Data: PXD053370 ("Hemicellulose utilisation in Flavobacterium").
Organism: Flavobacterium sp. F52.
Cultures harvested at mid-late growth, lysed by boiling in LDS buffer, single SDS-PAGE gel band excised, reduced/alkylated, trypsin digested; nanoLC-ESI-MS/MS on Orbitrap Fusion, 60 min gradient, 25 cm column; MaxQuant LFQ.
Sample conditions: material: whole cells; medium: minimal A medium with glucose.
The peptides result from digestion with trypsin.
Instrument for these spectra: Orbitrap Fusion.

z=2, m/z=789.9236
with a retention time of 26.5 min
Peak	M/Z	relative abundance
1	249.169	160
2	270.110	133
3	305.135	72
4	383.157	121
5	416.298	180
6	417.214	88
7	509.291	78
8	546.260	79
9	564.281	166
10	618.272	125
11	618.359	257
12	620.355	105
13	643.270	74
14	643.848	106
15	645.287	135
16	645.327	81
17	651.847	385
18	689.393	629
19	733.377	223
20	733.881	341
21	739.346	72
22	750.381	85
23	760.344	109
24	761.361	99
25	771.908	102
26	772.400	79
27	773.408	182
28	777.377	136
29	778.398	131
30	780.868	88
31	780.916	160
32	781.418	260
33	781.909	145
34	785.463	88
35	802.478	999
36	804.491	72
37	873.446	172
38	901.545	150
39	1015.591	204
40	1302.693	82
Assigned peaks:
m/z 416.298: y3 +IRK
m/z 618.359: y5 +SD
m/z 689.393: y6 +A
m/z 802.478: y7 +I
m/z 901.545: y8 +V
m/z 1015.591: y9 +N
m/z 1302.693: y12 +GTE
m/z 651.847: y12 2+
m/z 733.377: y13 2+ +Y
m/z 777.377: b7
m/z 785.463: y7-NH3
m/z 417.214: b4-H2O
m/z 546.260: b5-H2O
m/z 760.344: b7-NH3
m/z 873.446: b8-NH3
m/z 780.916: p-H2O 2+
m/z 781.418: p-NH3 2+
m/z 733.881: y13 2+ isotope
Best candidate: LYGTENVIASDIRK
Est. probability: 99%
Elemental formula: C69H115N19O23
Error: -5.5 ppm
Explained intensity: 65%
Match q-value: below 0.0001
Precursor neutral mass: 1577.833 Da
Stretches of unproven order: G3-E5, S10-D11, I12-K14